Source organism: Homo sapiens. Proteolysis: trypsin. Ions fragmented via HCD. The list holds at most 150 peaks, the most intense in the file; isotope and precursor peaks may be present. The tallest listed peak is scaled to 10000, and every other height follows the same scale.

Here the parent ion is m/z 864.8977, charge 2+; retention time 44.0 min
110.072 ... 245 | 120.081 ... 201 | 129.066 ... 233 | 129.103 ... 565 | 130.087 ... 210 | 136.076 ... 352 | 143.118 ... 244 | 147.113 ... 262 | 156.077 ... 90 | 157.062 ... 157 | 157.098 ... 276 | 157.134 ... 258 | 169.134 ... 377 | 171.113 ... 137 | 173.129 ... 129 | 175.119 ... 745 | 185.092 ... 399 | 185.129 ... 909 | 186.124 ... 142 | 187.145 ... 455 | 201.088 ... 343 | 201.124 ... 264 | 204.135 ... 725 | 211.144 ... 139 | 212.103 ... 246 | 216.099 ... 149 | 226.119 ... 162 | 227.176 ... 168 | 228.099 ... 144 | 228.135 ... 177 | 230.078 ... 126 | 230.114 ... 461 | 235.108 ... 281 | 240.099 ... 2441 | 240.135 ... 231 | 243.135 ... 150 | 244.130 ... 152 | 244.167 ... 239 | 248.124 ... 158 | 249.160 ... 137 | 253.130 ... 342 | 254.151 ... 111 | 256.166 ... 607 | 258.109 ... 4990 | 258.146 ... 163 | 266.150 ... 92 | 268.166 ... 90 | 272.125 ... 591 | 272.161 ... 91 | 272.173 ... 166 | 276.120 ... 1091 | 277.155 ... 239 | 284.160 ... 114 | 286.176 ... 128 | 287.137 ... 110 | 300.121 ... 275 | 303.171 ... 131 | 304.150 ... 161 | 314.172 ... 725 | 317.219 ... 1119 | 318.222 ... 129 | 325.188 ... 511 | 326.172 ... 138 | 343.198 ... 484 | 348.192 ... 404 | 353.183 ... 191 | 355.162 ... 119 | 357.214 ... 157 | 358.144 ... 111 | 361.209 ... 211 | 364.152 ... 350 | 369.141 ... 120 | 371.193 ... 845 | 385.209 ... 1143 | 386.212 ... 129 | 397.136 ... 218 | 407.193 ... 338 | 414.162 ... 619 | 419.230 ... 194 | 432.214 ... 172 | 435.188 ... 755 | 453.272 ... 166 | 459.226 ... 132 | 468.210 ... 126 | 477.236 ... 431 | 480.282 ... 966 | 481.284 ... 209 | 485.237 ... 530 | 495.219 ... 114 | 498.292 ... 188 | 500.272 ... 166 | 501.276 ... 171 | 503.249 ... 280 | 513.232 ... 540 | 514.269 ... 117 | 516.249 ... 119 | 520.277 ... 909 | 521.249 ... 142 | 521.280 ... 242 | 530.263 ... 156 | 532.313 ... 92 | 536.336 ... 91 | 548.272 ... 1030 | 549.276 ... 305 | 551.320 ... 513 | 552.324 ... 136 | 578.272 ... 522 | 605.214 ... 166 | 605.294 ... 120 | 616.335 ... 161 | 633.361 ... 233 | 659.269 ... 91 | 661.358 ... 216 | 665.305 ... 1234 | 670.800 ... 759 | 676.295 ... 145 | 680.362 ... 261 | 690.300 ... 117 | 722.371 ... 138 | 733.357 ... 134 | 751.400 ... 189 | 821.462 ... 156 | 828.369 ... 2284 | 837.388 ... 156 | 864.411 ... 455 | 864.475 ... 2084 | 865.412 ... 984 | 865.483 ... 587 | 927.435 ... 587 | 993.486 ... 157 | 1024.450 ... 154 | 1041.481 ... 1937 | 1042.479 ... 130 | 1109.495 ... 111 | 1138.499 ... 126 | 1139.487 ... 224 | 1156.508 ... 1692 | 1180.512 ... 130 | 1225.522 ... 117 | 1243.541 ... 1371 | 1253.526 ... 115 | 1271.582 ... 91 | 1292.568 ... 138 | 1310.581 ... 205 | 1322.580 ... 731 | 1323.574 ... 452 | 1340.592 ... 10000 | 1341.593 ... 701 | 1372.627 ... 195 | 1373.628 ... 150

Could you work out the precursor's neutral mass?
From (m/z − 1.00728) × 2 we get 1727.781 Da.

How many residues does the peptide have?
Peptide length = 17 residues.

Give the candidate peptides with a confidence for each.
* SSTIPSN[+0.9840]NVYSGGSMAR: 99%

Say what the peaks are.
175.119,y1
521.249,y5
578.272,y6
665.305,y7
828.369,y8
927.435,y9
1041.481,y10
1156.508,y11
1243.541,y12
1340.592,y13
670.800,y13²⁺
276.120,b3
1024.450,y10-NH3
1138.499,y11-H2O
1139.487,y11-NH3
1225.522,y12-H2O
1322.580,y13-H2O
157.062,b2-H2O
258.109,b3-H2O
371.193,b4-H2O
248.124,a3
157.098,int PS-CO
185.092,int PS
211.144,int IP
230.078,int N[+0.9840]N
300.121,int PSN[+0.9840]
407.193,int VYSG
414.162,int PSN[+0.9840]N
513.232,int PSN[+0.9840]NV
676.295,int PSN[+0.9840]NVY
136.076,imm Y
1042.479,y10+i
1323.574,y13-H2O+i
1341.593,y13+i

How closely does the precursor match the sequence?
The m/z calculates to 864.8965, so the error is +1.4 ppm.

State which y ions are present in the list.
y1, y5, y6, y7, y8, y9, y10, y11, y12 and y13.